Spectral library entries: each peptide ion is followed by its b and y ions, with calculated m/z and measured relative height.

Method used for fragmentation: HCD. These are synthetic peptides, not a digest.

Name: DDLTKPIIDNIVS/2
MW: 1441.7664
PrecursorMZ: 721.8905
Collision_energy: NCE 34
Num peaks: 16
106.050 15 y1
205.118 62 y2
231.061 29 b2
344.145 17 b3
445.193 30 b4
448.758 3 b8^2
506.271 15 b9^2
563.293 30 b10^2
573.288 15 b5
619.835 23 b11^2
664.377 3 y12^2
783.425 30 b7
896.509 26 b8
1011.536 39 b9
1125.579 100 b10
1238.663 25 b11

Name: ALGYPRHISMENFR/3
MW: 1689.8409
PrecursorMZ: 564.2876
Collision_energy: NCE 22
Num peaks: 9
175.119 8 y1
185.128 8 b2
242.150 4 b3
454.759 4 b8^2
563.795 100 b10^2
643.825 20 y10^2
725.356 4 y11^2
753.867 51 y12^2
783.345 6 y6

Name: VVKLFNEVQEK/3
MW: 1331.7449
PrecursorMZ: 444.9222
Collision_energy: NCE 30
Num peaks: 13
147.113 44 y1
199.144 4 b2
276.155 20 y2
327.239 31 b3
373.688 2 y6^2
404.214 48 y3
440.323 100 b4
503.282 60 y4
587.392 32 b5
632.325 40 y5
701.434 10 b6
746.368 38 y6
830.477 10 b7

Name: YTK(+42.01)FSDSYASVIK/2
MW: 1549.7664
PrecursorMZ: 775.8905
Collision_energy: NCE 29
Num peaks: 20
147.113 8 y1
260.197 13 y2
265.118 10 b2
359.265 5 y3
435.224 28 b3
446.297 12 y4
517.334 9 y5
582.292 4 b4
643.835 30 y11^2
669.324 1 b5
680.398 6 y6
694.359 12 y12^2
767.430 18 y7
871.383 1 b7
882.457 19 y8
969.489 88 y9
1105.484 1 b9
1116.557 100 y10
1286.663 28 y11
1387.710 4 y12

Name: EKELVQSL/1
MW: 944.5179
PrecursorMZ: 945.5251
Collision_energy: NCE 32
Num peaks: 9
132.102 10 y1
258.145 74 b2
347.193 31 y3
387.187 97 b3
446.261 12 y4
500.271 87 b4
599.340 100 b5
727.398 62 b6
814.430 28 b7